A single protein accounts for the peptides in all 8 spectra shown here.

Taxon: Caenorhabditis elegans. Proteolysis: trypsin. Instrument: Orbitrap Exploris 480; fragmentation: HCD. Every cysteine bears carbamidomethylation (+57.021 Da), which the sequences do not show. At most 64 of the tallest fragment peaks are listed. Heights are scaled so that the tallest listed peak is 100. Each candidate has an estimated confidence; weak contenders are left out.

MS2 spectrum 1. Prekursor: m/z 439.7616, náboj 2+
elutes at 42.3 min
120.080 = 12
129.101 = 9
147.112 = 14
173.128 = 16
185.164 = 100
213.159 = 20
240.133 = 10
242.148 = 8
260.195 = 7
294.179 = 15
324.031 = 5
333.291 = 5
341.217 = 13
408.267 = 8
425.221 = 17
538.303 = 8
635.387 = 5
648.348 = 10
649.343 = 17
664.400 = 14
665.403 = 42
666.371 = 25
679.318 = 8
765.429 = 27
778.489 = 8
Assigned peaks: immonium F = 120.080, y1-H2O = 129.101, y1 = 147.112, a2 = 185.164, b2 = 213.159, internal QL = 242.148, y2 = 294.179, b3 = 341.217, y3 = 425.221, y4 = 538.303, y5-NH3 = 649.343, y6 = 765.429
Best hit: IVQLMFK
Probability: 99%
Also possible: n/a

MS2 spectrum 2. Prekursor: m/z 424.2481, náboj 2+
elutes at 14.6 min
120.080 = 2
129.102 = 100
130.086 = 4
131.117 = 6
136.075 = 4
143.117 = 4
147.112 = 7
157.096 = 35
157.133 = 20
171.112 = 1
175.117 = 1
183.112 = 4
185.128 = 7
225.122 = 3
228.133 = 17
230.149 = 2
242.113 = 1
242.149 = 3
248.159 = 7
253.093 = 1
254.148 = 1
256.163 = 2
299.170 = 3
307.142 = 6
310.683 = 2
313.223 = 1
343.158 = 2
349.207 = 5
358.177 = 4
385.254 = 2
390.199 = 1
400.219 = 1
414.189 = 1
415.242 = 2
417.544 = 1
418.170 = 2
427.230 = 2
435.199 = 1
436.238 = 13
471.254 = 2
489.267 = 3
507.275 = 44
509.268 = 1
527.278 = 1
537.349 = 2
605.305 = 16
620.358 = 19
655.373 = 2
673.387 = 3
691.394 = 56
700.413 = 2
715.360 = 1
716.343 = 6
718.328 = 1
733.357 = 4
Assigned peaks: a2 = 129.102, y1-NH3 = 130.086, internal VA-CO = 143.117, y1 = 147.112, b2 = 157.096, internal AI-CO = 157.133, internal VA = 171.112, internal AI = 185.128, b3 = 228.133, y2-H2O = 230.149, y2 = 248.159, internal AIA = 256.163, y6++ = 310.683, y3 = 349.207, p-H2O++ = 415.242, y4 = 436.238, y5-H2O = 489.267, y5 = 507.275, y6 = 620.358, y7-H2O = 673.387, y7 = 691.394
Best hit: GVAIASTTK
Probability: 99%
Also possible: n/a

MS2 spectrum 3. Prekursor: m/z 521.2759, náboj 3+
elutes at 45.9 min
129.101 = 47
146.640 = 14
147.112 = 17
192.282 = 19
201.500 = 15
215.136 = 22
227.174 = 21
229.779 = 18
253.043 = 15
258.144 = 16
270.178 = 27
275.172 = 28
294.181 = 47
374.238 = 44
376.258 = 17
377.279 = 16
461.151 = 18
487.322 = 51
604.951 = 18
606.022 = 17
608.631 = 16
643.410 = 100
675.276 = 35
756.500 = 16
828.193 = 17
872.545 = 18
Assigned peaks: y1-H2O = 129.101, y1 = 147.112, b2 = 215.136, y2-NH3 = 258.144, internal LGV = 270.178, y2 = 275.172, y3 = 374.238, internal EESD = 461.151, y4 = 487.322, y6 = 643.410, b6 = 675.276, y7 = 756.500
Best hit: ITEESDMLGVIVQK
Probability: 99%
Also possible: n/a

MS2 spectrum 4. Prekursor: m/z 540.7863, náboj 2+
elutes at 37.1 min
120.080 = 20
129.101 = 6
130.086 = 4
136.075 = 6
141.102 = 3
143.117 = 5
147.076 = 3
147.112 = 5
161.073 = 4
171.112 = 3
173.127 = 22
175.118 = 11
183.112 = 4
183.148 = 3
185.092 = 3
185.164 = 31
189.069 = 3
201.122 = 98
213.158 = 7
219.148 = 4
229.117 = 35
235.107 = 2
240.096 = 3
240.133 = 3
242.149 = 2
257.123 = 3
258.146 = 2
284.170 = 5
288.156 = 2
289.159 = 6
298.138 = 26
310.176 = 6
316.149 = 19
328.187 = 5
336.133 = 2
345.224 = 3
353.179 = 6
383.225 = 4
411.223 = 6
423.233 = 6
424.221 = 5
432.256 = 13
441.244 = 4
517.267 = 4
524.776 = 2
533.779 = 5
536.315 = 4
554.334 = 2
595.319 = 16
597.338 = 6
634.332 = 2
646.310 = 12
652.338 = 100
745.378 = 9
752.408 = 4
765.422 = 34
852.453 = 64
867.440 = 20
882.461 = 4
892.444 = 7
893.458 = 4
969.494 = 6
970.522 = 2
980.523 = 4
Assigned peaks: immonium Y = 136.075, internal LG-CO = 143.117, internal LG = 171.112, y1 = 175.118, a2 = 201.122, b2 = 229.117, internal SLG-H2O = 240.133, internal SLG = 258.146, a3 = 288.156, y5-H2O++ = 289.159, b3-H2O = 298.138, b3 = 316.149, y3 = 345.224, b4-H2O = 411.223, y4 = 432.256, y5 = 595.319, y6-H2O = 634.332, y6 = 652.338, y7 = 765.422, y8 = 852.453
Best hit: DLSLGYSAVR
Probability: 99%
Also possible: n/a

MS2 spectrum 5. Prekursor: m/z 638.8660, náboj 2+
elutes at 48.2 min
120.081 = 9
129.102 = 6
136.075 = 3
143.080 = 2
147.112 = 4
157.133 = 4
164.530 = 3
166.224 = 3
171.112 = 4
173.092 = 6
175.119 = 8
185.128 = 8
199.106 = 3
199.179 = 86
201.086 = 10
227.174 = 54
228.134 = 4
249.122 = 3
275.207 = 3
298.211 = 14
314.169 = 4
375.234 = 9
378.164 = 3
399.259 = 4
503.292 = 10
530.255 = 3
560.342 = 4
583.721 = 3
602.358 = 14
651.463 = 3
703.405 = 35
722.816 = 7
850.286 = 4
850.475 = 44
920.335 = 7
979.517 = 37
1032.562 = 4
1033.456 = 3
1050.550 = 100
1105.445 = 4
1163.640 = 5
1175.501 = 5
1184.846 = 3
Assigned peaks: immonium F = 120.081, internal LA-CO = 157.133, internal AE-CO = 173.092, y1 = 175.119, internal LA = 185.128, a2 = 199.179, internal AE = 201.086, b2 = 227.174, internal VQ = 228.134, internal FT = 249.122, b3 = 298.211, internal LAE = 314.169, y3 = 375.234, internal EFT = 378.164, y4 = 503.292, y5 = 602.358, y6 = 703.405, y7 = 850.475, y8 = 979.517, y9 = 1050.550, y10 = 1163.640
Best hit: LLAEFTVQSLR
Probability: 99%
Also possible: n/a

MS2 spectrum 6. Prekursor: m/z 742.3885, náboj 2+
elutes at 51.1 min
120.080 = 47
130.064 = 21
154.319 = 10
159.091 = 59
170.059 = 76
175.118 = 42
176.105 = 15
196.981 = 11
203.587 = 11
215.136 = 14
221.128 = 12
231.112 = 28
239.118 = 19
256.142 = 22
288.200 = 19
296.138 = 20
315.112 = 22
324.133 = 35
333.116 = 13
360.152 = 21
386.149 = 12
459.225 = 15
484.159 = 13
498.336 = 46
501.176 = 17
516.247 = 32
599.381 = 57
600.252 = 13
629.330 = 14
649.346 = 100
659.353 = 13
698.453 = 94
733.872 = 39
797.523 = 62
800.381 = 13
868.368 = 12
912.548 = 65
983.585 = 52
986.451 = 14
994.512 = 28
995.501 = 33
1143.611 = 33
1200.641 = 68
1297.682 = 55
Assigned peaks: immonium W = 159.091, y1 = 175.118, a2 = 256.142, y2 = 288.200, internal PGC = 315.112, internal PGCA = 386.149, y4 = 498.336, internal PGCAD = 501.176, y5 = 599.381, y12++ = 649.346, y6 = 698.453, p-NH3++ = 733.872, y7 = 797.523, y8 = 912.548, y9 = 983.585, b9 = 986.451, y10 = 1143.611, y11 = 1200.641, y12 = 1297.682
Best hit: WPGCADVVTPILR
Probability: 99%
Also possible: n/a

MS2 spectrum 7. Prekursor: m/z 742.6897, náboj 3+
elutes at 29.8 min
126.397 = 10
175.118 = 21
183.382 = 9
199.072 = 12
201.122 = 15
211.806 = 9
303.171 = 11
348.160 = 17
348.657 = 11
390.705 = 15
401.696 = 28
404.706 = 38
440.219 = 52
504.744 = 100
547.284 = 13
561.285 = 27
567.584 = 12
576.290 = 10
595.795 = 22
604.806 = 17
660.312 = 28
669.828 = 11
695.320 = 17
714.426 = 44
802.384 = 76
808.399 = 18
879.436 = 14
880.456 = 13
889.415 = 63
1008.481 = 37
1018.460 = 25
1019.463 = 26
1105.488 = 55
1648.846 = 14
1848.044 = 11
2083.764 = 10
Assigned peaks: y1 = 175.118, internal LS = 201.122, b6++ = 348.160, y6++ = 401.696, b7++ = 404.706, b8++ = 440.219, b9++ = 504.744, b10++ = 561.285, y4 = 576.290, b11-H2O++ = 595.795, b11++ = 604.806, b12-H2O++ = 660.312, b6 = 695.320, y6 = 802.384, b7 = 808.399, b8 = 879.436, y7 = 889.415, b9 = 1008.481, y8 = 1018.460, y8 iso1 = 1019.463, y9 = 1105.488
Best hit: HRAESNLAELSESPECLQR
Probability: 99%
Also possible: n/a

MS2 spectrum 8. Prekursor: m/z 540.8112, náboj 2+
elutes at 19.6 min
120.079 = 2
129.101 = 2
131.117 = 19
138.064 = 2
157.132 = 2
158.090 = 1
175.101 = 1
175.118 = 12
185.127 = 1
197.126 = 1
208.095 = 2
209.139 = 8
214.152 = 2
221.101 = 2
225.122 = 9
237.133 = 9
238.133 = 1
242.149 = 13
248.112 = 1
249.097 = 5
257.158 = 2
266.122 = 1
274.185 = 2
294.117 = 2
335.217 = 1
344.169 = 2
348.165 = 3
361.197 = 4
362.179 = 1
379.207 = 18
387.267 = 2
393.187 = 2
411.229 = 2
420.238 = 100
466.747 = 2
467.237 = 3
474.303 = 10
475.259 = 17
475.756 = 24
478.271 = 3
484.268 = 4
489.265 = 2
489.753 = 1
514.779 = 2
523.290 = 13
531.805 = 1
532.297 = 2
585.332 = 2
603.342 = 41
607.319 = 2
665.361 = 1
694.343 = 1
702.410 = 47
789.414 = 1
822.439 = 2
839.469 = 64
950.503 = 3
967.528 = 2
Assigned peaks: y1-NH3 = 158.090, y1 = 175.118, internal HV-CO = 209.139, a2 = 214.152, b2-NH3 = 225.122, internal HV = 237.133, b2 = 242.149, y2-NH3 = 257.158, internal QH = 266.122, y2 = 274.185, b3-H2O = 361.197, b3-NH3 = 362.179, b3 = 379.207, y3 = 387.267, y7-H2O++ = 411.229, y7++ = 420.238, y4 = 474.303, y8-H2O++ = 475.259, y8-NH3++ = 475.756, b4 = 478.271, y8++ = 484.268, p-H2O++ = 531.805, p-NH3++ = 532.297, y5-H2O = 585.332, y5 = 603.342, b5 = 607.319, b6 = 694.343, y6 = 702.410, b7-H2O = 789.414, y7-NH3 = 822.439, y7 = 839.469, y8-NH3 = 950.503, y8 = 967.528
Best hit: LQHVESIVR
Probability: 99%
Also possible: n/a

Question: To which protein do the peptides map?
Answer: Exportin-7 (xpo-7, Q18476).

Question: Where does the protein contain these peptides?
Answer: HRAESNLAELSESPECLQR (24-42), IVQLMFK (264-270), LLAEFTVQSLR (361-371), LQHVESIVR (421-429), ITEESDMLGVIVQK (588-601), DLSLGYSAVR (625-634), GVAIASTTK (734-742), WPGCADVVTPILR (767-779).

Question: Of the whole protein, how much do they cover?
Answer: They account for 92 of the protein's 1096 residues (8%).